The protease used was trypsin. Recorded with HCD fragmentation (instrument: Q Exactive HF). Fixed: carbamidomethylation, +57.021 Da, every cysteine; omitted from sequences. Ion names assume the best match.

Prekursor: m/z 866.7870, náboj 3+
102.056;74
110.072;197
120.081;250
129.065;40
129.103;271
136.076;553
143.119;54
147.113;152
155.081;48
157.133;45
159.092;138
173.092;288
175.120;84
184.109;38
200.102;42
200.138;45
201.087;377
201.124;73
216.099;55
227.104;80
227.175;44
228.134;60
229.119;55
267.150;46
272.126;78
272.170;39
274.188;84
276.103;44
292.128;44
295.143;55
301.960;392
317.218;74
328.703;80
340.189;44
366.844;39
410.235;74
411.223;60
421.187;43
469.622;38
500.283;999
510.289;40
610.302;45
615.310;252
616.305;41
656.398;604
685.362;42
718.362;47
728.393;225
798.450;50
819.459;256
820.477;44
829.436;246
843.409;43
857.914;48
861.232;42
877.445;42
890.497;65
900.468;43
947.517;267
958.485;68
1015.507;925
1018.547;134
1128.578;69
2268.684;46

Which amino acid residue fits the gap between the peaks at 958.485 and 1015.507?
The separation is 57.022, consistent with glycine (G) at residue mass 57.021.

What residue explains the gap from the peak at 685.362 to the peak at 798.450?
A gap of 113.088 fits leucine or isoleucine (L/I), residue mass 113.084.

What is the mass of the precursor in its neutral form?
Subtract 1.00728 from the m/z and multiply the result by 3: 2597.339 Da.

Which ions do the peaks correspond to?
175.120: y1 +R, 274.188: y2 +V, 500.283: y4 +PE, 615.310: y5 +D, 728.393: y6 +L, 829.436: y7 +T, 958.485: y8 +E, 1015.507: y9 +G, 1128.578: y10 +I, 685.362: b5, 798.450: b6 +L, 102.056: E immonium, 159.092: W immonium

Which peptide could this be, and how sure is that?
WKEQLLGSVDVTNIGETLDPEVR
Assignment confidence: 99%

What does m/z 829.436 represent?
m/z 829.436 is y7: the last 7 residues (TLDPEVR), charge 1+.

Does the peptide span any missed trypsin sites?
1, on the C-terminal side of K2.

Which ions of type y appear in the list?
y1, y2, y4, y5, y6, y7, y8, y9 and y10.